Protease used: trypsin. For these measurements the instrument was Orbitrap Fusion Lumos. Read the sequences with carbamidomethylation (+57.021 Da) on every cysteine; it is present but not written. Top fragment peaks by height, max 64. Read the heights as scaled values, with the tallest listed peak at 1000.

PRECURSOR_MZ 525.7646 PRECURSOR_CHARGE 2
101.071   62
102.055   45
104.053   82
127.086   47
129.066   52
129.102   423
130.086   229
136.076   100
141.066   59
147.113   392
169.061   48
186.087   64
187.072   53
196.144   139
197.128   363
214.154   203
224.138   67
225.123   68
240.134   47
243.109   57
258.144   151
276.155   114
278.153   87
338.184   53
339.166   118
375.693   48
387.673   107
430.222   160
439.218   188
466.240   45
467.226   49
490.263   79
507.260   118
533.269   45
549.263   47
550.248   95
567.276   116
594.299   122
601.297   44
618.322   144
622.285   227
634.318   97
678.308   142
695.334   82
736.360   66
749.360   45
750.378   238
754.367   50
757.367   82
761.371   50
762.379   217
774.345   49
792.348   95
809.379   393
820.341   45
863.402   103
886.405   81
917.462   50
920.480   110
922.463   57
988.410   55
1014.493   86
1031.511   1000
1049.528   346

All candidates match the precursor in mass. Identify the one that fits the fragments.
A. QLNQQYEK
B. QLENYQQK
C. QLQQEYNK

A, peptide QLNQQYEK. Matched fragment ions of the b and y series: 7 for A, 3 for B and 3 for C.

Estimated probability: 0.99
Fragment annotation: {"129.102": "y1-H2O+", "809.379": "y6+", "147.113": "y1+", "130.086": "y1-NH3+", "214.154": "a2+", "439.218": "y3+", "258.144": "y2-H2O+", "678.308": "y5-NH3+", "594.299": "b5-H2O+", "339.166": "b3-NH3+", "567.276": "y4+", "276.155": "y2+", "136.076": "imm(Y)", "792.348": "y6-NH3+", "550.248": "y4-NH3+", "757.367": "b6-H2O+", "695.334": "y5+", "886.405": "b7-H2O+", "225.123": "b2-NH3+", "224.138": "b2-H2O+", "101.071": "a1+", "922.463": "y7+", "338.184": "b3-H2O+", "467.226": "b4-NH3+", "549.263": "y4-H2O+", "102.055": "imm(E)", "466.240": "b4-H2O+"}
Probable second peptide in the scan: EGIKDGATMK (2+), giving b2+ 187.072, y2+ 278.153, y5+ 507.260, y6+ 622.285, y7+ 750.378, y9+ 920.480